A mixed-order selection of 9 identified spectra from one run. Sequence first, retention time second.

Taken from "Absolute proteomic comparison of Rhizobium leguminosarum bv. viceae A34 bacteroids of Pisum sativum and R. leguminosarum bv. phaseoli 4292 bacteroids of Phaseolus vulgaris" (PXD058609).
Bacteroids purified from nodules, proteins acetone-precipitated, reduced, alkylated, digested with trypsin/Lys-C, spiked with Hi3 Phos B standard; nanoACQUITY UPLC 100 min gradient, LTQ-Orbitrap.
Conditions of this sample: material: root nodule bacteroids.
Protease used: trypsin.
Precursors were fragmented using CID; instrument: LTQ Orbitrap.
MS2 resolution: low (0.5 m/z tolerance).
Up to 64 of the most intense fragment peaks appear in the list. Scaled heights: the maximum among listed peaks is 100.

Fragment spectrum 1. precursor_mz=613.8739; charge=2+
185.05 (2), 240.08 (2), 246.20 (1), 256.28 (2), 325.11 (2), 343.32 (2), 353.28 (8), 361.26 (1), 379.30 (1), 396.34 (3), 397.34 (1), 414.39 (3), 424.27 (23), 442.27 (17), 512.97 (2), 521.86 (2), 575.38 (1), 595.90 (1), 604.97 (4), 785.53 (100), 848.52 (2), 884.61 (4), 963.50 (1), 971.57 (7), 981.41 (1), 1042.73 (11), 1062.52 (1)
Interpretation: ALASVPITLDVK, 99%
Fragment assignments: 246.20 (y2) | 361.26 (y3) | 575.38 (y5) | 785.53 (y7) | 884.61 (y8) | 971.57 (y9) | 1042.73 (y10) | 521.86 (y10++) | 442.27 (b5) | 512.97 (y10-H2O++) | 424.27 (b5-H2O) | 848.52 (b9-H2O) | 414.39 (a5) | 604.97 (prec-H2O++)
Retention time: 70.7 min

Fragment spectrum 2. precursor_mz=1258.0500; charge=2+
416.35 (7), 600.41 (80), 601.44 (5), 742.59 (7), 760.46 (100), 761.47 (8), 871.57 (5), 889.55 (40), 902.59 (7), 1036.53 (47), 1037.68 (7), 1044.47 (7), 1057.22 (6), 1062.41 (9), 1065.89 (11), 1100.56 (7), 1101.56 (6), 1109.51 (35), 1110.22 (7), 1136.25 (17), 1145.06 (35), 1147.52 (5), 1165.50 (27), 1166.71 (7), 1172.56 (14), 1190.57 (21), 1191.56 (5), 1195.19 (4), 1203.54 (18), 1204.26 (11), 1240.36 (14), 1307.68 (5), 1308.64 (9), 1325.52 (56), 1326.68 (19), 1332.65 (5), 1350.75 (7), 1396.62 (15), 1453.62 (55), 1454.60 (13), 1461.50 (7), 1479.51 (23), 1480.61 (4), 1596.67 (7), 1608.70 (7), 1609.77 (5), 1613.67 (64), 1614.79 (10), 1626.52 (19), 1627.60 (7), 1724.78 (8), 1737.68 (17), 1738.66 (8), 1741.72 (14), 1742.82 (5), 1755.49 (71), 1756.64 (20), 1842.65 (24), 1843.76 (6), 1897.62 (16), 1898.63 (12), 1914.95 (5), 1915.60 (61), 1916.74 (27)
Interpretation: IIASQC[+57.0215]TQC[+57.0215]GAC[+57.0215]EFEC[+57.0215]PSGAIR, 99%
Fragment assignments: 416.35 (y4) | 600.41 (y6) | 760.46 (y7) | 889.55 (y8) | 1036.53 (y9) | 1165.50 (y10) | 1325.52 (y11) | 1396.62 (y12) | 1453.62 (y13) | 1613.67 (y14) | 1741.72 (y15) | 1842.65 (y16) | 1065.89 (y18++) | 1109.51 (y19++) | 1145.06 (y20++) | 902.59 (b8) | 1062.41 (b9) | 1190.57 (b11) | 1350.75 (b12) | 1479.51 (b13) | 1626.52 (b14) | 1755.49 (b15) | 1915.60 (b16) | 1147.52 (y10-H2O) | 1307.68 (y11-H2O) | 1308.64 (y11-NH3) | 1596.67 (y14-NH3) | 1724.78 (y15-NH3) | 1100.56 (y19-H2O++) | 1136.25 (y20-H2O++) | 1044.47 (b9-H2O) | 1172.56 (b11-H2O) | 1332.65 (b12-H2O) | 1461.50 (b13-H2O) | 1608.70 (b14-H2O) | 1737.68 (b15-H2O) | 1897.62 (b16-H2O) | 601.44 (y6 isotope) | 761.47 (y7 isotope) | 1037.68 (y9 isotope) | 1191.56 (b11 isotope) | 1326.68 (y11 isotope) | 1454.60 (y13 isotope) | 1480.61 (b13 isotope) | 1614.79 (y14 isotope) | 1627.60 (b14 isotope) | 1742.82 (y15 isotope) | 1756.64 (b15 isotope) | 1843.76 (y16 isotope) | 1898.63 (b16-H2O isotope) | 1916.74 (b16 isotope)
Retention time: 57.0 min

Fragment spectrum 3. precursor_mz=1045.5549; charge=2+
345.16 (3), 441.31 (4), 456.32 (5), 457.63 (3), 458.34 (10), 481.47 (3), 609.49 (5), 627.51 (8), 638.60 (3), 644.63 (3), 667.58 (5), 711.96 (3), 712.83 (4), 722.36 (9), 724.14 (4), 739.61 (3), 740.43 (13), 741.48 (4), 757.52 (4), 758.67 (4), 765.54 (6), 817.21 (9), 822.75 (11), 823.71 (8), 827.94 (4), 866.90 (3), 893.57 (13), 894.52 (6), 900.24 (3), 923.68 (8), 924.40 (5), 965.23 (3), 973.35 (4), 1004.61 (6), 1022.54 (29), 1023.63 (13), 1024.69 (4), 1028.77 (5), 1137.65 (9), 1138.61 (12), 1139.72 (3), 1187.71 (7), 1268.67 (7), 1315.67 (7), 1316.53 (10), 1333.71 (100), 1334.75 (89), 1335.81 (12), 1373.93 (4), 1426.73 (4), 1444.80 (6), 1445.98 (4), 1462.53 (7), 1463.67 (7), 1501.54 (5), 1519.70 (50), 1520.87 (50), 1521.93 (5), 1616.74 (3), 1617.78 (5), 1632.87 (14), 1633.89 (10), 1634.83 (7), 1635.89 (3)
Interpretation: IMNVIGEPVDEAGPLVTAHK, 99%
Fragment assignments: 456.32 (y4) | 765.54 (y7) | 893.57 (y9) | 1022.54 (y10) | 1137.65 (y11) | 1333.71 (y13) | 667.58 (y13++) | 1519.70 (y15) | 1632.87 (y16) | 817.21 (y16++) | 923.68 (y18++) | 458.34 (b4) | 757.52 (b7) | 1268.67 (b12) | 1634.83 (b16) | 1004.61 (y10-H2O) | 1315.67 (y13-H2O) | 1444.80 (y14-H2O) | 441.31 (b4-NH3) | 740.43 (b7-NH3) | 1617.78 (b16-NH3) | 741.48 (b7-NH3 isotope) | 894.52 (y9 isotope) | 1023.63 (y10 isotope) | 1334.75 (y13 isotope) | 1445.98 (y14-H2O isotope) | 1520.87 (y15 isotope) | 1633.89 (y16 isotope) | 1635.89 (b16 isotope)
Retention time: 68.5 min

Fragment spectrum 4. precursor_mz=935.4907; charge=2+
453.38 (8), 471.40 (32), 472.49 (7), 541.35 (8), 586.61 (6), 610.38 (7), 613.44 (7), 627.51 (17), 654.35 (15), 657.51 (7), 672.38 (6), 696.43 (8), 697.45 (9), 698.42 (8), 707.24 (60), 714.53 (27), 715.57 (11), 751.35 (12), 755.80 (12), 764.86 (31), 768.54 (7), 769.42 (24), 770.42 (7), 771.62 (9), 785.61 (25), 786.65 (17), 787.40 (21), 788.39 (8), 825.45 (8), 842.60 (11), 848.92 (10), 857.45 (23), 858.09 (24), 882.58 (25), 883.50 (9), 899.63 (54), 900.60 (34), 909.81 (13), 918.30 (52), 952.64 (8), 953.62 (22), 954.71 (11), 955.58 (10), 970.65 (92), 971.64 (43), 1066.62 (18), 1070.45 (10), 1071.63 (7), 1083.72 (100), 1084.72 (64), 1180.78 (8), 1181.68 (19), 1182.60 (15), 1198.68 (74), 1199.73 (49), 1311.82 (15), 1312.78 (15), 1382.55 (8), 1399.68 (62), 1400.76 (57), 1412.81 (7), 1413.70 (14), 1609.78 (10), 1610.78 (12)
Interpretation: GVGEDTIDIANASRPINK, 99%
Fragment assignments: 471.40 (y4) | 627.51 (y5) | 714.53 (y6) | 785.61 (y7) | 899.63 (y8) | 970.65 (y9) | 1083.72 (y10) | 1198.68 (y11) | 1311.82 (y12) | 1412.81 (y13) | 707.24 (y13++) | 764.86 (y14++) | 857.45 (y16++) | 672.38 (b7) | 787.40 (b8) | 1399.68 (b14) | 1609.78 (b16) | 453.38 (y4-H2O) | 610.38 (y5-NH3) | 696.43 (y6-H2O) | 697.45 (y6-NH3) | 768.54 (y7-NH3) | 952.64 (y9-H2O) | 1066.62 (y10-NH3) | 1180.78 (y11-H2O) | 1181.68 (y11-NH3) | 541.35 (b6-H2O) | 654.35 (b7-H2O) | 769.42 (b8-H2O) | 882.58 (y8-NH3 or b9-H2O) | 953.62 (y9-NH3 or b10-H2O) | 472.49 (y4 isotope) | 715.57 (y6 isotope) | 788.39 (b8 isotope) | 1084.72 (y10 isotope) | 1182.60 (y11-NH3 isotope) | 1199.73 (y11 isotope) | 1312.78 (y12 isotope) | 1400.76 (b14 isotope) | 1610.78 (b16 isotope)
Retention time: 54.7 min

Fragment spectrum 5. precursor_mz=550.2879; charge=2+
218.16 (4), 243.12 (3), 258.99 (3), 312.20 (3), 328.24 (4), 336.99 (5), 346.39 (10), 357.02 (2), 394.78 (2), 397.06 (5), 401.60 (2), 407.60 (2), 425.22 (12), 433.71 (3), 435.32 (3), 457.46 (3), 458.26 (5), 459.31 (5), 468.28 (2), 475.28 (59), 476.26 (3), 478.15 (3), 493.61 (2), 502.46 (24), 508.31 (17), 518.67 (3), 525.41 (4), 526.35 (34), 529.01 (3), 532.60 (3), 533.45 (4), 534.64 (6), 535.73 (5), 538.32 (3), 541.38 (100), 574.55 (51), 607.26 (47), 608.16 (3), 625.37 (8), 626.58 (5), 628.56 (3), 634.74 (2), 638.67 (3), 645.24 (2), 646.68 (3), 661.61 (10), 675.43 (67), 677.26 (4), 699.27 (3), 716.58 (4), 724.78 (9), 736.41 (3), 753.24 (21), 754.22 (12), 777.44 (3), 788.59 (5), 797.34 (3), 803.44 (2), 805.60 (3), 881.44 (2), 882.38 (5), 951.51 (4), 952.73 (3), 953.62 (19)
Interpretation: [-17.0265]-QAELTVEQAK, 99%
Fragment assignments: 218.16 (y2) | 346.39 (y3) | 475.28 (y4) | 574.55 (y5) | 675.43 (y6) | 788.59 (y7) | 312.20 (b3) | 425.22 (b4) | 526.35 (b5) | 625.37 (b6) | 882.38 (b8) | 953.62 (b9) | 328.24 (y3-H2O) | 458.26 (y4-NH3) | 508.31 (b5-H2O) | 607.26 (b6-H2O) | 736.41 (b7-H2O) | 541.38 (prec-H2O++) | 476.26 (y4 isotope) | 608.16 (b6-H2O isotope)
Retention time: 49.3 min

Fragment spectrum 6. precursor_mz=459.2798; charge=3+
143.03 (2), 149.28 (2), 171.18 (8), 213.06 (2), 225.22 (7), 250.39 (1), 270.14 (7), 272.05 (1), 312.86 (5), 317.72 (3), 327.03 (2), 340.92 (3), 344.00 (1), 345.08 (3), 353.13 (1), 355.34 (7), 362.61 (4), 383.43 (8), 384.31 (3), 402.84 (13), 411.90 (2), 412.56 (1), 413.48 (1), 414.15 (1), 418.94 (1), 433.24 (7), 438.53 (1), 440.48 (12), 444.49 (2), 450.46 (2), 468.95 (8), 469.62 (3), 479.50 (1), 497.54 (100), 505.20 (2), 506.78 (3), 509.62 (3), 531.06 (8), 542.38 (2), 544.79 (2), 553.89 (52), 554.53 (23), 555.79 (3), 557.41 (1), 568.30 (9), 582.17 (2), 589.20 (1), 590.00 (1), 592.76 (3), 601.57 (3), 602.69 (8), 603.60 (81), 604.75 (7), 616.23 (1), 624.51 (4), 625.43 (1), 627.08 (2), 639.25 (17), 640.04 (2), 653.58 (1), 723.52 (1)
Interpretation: VAVIGGGVVGLHAAR, 99%
Fragment assignments: 624.51 (y6) | 362.61 (y7++) | 411.90 (y8++) | 468.95 (y10++) | 553.89 (y12++) | 603.60 (y13++) | 639.25 (y14++) | 171.18 (b2) | 383.43 (b4) | 554.53 (b7) | 601.57 (b14++) | 402.84 (y13+++ or y8-H2O++) | 440.48 (b5 or y9++) | 497.54 (b6 or y11++) | 384.31 (b4 isotope) | 625.43 (y6 isotope)
Retention time: 129.2 min

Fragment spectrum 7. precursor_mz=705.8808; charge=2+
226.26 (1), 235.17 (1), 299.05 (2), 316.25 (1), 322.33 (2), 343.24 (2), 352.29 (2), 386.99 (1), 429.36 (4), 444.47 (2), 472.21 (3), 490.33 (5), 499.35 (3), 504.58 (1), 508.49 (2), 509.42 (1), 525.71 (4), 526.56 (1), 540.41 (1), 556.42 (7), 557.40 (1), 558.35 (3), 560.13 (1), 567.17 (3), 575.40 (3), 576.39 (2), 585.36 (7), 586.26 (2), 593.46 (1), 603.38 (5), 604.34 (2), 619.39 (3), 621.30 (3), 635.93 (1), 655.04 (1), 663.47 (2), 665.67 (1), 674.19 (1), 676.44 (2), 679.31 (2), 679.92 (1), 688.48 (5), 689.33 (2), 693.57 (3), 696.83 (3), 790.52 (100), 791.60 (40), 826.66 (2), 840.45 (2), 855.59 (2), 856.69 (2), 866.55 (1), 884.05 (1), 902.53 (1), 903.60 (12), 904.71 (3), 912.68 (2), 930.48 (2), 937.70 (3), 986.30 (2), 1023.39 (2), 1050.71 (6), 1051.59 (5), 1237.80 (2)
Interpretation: SSSVFIPHGPGAVR, 99%
Fragment assignments: 499.35 (y5) | 556.42 (y6) | 693.57 (y7) | 790.52 (y8) | 903.60 (y9) | 1050.71 (y10) | 575.40 (y11++) | 621.30 (b6) | 855.59 (b8) | 676.44 (y7-NH3) | 343.24 (b4-H2O) | 490.33 (b5-H2O) | 603.38 (b6-H2O) | 557.40 (y6 isotope) | 604.34 (b6-H2O isotope) | 791.60 (y8 isotope) | 904.71 (y9 isotope)
Retention time: 52.9 min

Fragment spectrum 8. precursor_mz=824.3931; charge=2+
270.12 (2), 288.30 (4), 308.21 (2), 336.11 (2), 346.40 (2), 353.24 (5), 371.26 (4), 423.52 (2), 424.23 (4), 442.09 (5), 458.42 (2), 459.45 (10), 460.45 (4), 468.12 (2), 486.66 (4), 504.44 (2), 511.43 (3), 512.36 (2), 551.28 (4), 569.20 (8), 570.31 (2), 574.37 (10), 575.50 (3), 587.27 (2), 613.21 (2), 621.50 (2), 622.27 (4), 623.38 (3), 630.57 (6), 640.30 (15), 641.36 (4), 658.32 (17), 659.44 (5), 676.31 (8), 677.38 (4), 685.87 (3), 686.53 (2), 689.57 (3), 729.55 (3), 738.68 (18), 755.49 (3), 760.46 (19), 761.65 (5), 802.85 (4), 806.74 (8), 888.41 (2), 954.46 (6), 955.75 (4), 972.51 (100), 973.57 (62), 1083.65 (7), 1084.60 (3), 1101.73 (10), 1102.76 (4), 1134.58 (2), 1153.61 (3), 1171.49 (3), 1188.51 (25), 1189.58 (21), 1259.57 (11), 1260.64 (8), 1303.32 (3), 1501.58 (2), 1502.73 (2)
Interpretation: TASEASEPDADDIKAK, 99%
Fragment assignments: 346.40 (y3) | 459.45 (y4) | 574.37 (y5) | 689.57 (y6) | 760.46 (y7) | 972.51 (y9) | 1101.73 (y10) | 551.28 (y10++) | 1188.51 (y11) | 1259.57 (y12) | 630.57 (y12++) | 738.68 (y14++) | 676.31 (b7) | 888.41 (b9) | 1501.58 (b15) | 954.46 (y9-H2O) | 1083.65 (y10-H2O) | 371.26 (b4-H2O) | 658.32 (b7-H2O) | 755.49 (b8-H2O) | 575.50 (y5 isotope) | 659.44 (b7-H2O isotope) | 677.38 (b7 isotope) | 761.65 (y7 isotope) | 973.57 (y9 isotope) | 1102.76 (y10 isotope) | 1260.64 (y12 isotope) | 1502.73 (b15 isotope)
Retention time: 34.9 min

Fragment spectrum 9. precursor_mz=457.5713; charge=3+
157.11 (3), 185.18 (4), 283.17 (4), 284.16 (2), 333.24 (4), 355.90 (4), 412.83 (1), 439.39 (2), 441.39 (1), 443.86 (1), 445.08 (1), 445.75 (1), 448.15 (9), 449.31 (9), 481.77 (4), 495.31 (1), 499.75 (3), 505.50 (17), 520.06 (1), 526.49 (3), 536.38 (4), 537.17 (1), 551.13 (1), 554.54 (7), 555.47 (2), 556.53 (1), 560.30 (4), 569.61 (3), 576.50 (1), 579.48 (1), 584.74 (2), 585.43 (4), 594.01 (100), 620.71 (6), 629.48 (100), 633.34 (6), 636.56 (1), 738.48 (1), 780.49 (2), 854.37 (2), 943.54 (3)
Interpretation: IADKYFGQDVSK, 99%
Fragment assignments: 333.24 (y3) | 448.15 (y4) | 633.34 (y6) | 780.49 (y7) | 943.54 (y8) | 536.38 (y9++) | 594.01 (y10++) | 629.48 (y11++) | 185.18 (b2) | 569.61 (b10++) | 560.30 (b10-H2O++) | 157.11 (a2)
Retention time: 46.0 min